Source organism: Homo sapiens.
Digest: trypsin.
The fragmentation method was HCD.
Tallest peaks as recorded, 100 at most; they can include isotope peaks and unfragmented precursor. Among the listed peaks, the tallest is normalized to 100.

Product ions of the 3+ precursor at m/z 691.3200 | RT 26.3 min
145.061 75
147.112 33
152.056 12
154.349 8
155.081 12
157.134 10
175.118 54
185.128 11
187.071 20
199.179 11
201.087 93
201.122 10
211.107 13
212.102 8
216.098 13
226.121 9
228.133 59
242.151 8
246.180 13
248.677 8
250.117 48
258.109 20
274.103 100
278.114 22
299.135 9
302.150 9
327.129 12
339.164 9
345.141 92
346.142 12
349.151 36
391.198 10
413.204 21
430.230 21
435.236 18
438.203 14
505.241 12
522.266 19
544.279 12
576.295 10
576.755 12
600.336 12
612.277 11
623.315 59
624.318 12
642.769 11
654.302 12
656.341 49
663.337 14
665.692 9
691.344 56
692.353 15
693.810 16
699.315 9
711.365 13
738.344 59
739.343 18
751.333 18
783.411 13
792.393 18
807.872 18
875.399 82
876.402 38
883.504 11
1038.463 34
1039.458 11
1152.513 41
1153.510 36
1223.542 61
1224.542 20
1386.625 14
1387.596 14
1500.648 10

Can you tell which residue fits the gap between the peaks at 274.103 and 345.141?
The difference is 71.038, which corresponds to alanine (A), residue mass 71.037.

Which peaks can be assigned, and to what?
175.118 y1 +R, 435.236 y3 +PY, 522.266 y4 +S, 623.315 y5 +T, 738.344 y6 +D, 875.399 y7 +H, 438.203 y7++, 1038.463 y8 +Y, 1152.513 y9 +N, 576.755 y9++, 1223.542 y10 +A, 612.277 y10++, 1386.625 y11 +Y, 693.810 y11++, 751.333 y12++ +N[Deamidated], 807.872 y13++ +I, 145.061 b2 +SG, 274.103 b3 +E, 345.141 b4 +A, 505.241 y4-NH3, 327.129 b4-H2O, 157.134 int AI-CO, 185.128 int AI, 187.071 int GE, 201.087 int EA, 250.117 int NY-CO, 258.109 int GEA, 278.114 int NY, 349.151 int YAN, 346.142 b4 isotope, 624.318 y5 isotope, 739.343 y6 isotope, 876.402 y7 isotope, 1039.458 y8 isotope, 1153.510 y9 isotope, 1224.542 y10 isotope

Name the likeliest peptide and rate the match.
{"SGEAIIN[Deamidated]YANYHDTSPYR": "85%", "SGEAIINYANYHDTSPYR at M+1": "10%"}
Deamidation and a 13C precursor both add about 1 Da.

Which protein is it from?
Adhesion G protein-coupled receptor L2 (ADGRL2, O95490), residues 240 to 257.

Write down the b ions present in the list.
b2, b3 and b4.

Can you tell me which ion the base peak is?
Ion: b3. m/z: 274.103. Corresponds to the first 3 residues (SGE), charge 1+.

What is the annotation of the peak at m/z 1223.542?
Ion y10 is the peak at m/z 1223.542: the last 10 residues (ANYHDTSPYR), charge 1+.